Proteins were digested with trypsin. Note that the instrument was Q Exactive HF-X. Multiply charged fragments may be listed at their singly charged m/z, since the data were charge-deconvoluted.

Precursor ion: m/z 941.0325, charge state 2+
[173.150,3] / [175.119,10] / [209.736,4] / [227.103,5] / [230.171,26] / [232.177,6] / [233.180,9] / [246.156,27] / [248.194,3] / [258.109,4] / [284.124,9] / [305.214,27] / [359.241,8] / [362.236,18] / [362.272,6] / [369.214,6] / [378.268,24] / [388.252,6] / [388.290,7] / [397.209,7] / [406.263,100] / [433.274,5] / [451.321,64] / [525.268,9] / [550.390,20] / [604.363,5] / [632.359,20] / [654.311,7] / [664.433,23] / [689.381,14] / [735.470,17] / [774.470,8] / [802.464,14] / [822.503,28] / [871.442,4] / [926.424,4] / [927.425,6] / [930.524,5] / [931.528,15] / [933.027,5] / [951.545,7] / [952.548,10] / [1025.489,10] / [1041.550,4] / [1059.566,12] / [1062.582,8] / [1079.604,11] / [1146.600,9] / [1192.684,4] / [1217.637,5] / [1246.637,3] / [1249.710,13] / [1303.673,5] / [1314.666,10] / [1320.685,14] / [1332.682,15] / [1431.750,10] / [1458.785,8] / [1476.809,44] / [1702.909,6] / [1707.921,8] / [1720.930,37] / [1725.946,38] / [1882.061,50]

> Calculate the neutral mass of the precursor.
1880.050 Da, the result of (m/z minus 1.00728) times 2.

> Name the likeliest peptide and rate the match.
[+304.2071]-TPEGLQESANVK[+304.2071] (confidence 99%)

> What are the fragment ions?
451.321 = y1 +K[+304.2071]; 550.390 = y2 +V; 664.433 = y3 +N; 735.470 = y4 +A; 822.503 = y5 +S; 951.545 = y6 +E; 1079.604 = y7 +Q; 1192.684 = y8 +L; 1249.710 = y9 +G; 406.263 = b1 +[+304.2071]-T; 632.359 = b3 +PE; 689.381 = b4 +G; 802.464 = b5 +L; 930.524 = b6 +Q; 1059.566 = b7 +E; 1146.600 = b8 +S; 1217.637 = b9 +A; 1062.582 = y7-NH3; 1458.785 = y11-NH3; 1041.550 = b7-H2O; 378.268 = a1; 604.363 = a3; 774.470 = a5; 227.103 = internal PE; 258.109 = internal QE; 284.124 = internal PEG; 397.209 = internal PEGL; 525.268 = internal PEGLQ; 654.311 = internal PEGLQE; 305.214 = cleaved tag

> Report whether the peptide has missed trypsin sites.
Count: 0.

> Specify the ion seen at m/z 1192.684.
m/z 1192.684 = y8; the last 8 residues (LQESANVK), charge 1+.